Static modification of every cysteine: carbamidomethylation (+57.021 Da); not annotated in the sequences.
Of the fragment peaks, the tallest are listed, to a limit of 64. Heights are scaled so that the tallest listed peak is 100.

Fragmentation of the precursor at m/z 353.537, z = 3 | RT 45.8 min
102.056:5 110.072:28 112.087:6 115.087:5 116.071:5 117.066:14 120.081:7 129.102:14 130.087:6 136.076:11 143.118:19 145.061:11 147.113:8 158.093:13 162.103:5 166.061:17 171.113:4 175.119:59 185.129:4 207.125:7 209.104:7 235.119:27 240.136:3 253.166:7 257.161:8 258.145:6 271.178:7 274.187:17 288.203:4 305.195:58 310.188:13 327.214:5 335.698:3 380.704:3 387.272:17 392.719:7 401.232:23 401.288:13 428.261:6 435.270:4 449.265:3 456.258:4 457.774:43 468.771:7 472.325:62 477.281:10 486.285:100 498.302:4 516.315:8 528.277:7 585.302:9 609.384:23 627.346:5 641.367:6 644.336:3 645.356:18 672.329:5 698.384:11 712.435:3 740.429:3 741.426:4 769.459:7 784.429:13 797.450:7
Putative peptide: SGIREELVR
How sure: confident, 99%
Mods: none | Monoisotopic mass: 1057.5880 Da | Matched intensity: 52% | Source protein: Rootletin-like coiled-coil domain-containing protein (DPMN_119769, A0A9D4GJU7) | Location: 691-699 | Measured neutral mass: 1057.589 Da | Residues the ladder does not order: none
Ions assigned:
m/z 102.056: imm. E
m/z 112.087: imm. R-NH3
m/z 117.066: a2
m/z 143.118: int. GI-CO
m/z 145.061: b2
m/z 158.093: y1-NH3
m/z 171.113: int. GI
m/z 175.119: y1
m/z 240.136: b3-H2O
m/z 257.161: y2-NH3
m/z 258.145: b3
m/z 274.187: y2
m/z 327.214: int. GIR
m/z 387.272: y3
m/z 392.719: y6-NH3 2+
m/z 401.232: y6 2+
m/z 449.265: y7-NH3 2+
m/z 456.258: int. GIRE
m/z 457.774: y7 2+
m/z 477.281: y8-H2O 2+
m/z 486.285: y8 2+
m/z 498.302: y4-H2O
m/z 516.315: y4
m/z 528.277: int. IREE
m/z 627.346: y5-H2O
m/z 644.336: a6
m/z 645.356: y5
m/z 672.329: b6
m/z 784.429: y6-NH3

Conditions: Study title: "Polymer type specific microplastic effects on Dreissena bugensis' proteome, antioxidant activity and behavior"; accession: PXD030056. Sample from Dreissena rostriformis bugensis. The digestion used trypsin. Instrument = Q Exactive HF-X.